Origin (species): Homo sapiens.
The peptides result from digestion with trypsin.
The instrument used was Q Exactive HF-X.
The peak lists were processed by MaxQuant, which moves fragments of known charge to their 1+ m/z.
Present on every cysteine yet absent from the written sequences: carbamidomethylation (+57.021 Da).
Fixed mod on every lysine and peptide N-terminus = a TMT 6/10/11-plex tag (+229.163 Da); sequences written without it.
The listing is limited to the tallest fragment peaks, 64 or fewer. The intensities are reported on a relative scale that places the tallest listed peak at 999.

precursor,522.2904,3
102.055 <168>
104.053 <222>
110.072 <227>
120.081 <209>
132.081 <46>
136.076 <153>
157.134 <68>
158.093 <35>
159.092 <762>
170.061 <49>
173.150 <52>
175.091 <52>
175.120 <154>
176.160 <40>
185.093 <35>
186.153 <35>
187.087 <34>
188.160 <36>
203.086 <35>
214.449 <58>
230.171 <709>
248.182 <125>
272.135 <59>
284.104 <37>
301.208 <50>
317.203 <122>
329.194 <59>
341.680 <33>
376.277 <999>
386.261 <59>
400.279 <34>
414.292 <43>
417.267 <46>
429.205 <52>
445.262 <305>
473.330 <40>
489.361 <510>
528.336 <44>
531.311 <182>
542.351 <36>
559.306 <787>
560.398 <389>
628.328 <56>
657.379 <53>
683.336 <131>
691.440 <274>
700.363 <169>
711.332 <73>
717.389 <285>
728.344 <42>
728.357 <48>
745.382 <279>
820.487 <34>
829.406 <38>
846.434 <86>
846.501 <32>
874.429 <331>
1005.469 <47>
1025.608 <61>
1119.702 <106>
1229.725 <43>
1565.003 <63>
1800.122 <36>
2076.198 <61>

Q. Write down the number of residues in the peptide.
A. 9 amino acid residues.

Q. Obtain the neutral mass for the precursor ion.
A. Applying (m/z − 1.00728) × 3 yields 1563.849 Da.

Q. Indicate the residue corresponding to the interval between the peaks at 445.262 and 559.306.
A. With a residue mass of 114.043, asparagine (N) matches the gap of 114.044.

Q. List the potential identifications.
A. SQNWEMAIK
Certainty: 99%

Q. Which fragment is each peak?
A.
mz,ion
376.28,y1
489.36,y2
560.40,y3
691.44,y4
820.49,y5
317.20,b1
445.26,b2
559.31,b3
745.38,b4
874.43,b5
1005.47,b6
728.36,b4-NH3
417.27,a2
531.31,a3
717.39,a4
846.43,a5
175.09,internal MA-CO
203.09,internal MA
102.06,E immonium
104.05,M immonium
159.09,W immonium
230.17,whole tag

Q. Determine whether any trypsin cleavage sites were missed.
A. No site was missed.